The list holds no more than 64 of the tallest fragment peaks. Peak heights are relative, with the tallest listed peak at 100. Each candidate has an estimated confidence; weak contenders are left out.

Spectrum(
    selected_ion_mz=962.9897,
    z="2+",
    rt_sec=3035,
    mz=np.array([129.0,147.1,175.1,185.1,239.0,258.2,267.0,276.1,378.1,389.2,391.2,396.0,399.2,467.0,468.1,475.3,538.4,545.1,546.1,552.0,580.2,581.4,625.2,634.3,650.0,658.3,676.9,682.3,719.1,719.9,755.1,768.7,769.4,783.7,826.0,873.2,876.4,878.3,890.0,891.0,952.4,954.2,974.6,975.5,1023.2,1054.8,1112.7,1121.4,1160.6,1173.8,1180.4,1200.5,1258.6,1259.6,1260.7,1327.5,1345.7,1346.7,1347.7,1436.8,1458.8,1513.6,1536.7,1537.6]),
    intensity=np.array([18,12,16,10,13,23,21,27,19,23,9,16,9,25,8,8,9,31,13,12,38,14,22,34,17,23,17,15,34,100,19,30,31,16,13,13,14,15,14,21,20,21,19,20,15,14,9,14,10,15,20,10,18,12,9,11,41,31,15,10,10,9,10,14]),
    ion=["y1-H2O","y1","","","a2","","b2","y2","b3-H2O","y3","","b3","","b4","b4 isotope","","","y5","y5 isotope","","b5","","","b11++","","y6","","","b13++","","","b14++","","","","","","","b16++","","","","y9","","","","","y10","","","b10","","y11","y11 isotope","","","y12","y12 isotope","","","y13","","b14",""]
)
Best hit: HEEAISHFTQSIGVIEK, firm
Formula: C85H133N23O28 | Calculated monoisotopic mass: 1923.9690 Da | Matched intensity: 48% | Backbone bonds with an ion: 14 of 16 | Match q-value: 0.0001

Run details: The origin of the sample is Xenopus laevis. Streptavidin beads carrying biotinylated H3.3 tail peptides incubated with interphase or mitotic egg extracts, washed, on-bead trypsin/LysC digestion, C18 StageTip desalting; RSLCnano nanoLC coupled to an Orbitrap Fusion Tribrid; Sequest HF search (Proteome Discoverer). Experimental condition: material: egg extract; extract: biotinylated H3.3 N-terminal tail peptide pull-down, streptavidin beads. Proteins were proteolysed with trypsin. Spectra were acquired by HCD fragmentation. MS2 resolution: low (0.5 m/z tolerance).